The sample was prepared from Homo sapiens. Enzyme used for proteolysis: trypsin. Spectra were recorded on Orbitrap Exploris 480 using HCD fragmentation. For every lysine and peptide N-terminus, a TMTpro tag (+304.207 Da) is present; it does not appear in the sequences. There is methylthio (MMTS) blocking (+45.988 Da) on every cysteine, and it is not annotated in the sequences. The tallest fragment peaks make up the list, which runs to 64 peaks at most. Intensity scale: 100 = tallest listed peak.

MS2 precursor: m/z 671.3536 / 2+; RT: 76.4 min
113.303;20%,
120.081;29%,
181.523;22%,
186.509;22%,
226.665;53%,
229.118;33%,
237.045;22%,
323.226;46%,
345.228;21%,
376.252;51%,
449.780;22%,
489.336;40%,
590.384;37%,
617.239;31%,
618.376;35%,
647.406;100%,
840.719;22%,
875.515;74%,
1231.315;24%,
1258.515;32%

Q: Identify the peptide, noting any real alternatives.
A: ALTGIDLSVC
Chance of being right: 99%
Not ruled out: none in contention

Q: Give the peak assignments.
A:
* 229.118 = internal ID
* 376.252 = b1
* 489.336 = b2
* 590.384 = b3
* 647.406 = b4
* 875.515 = b6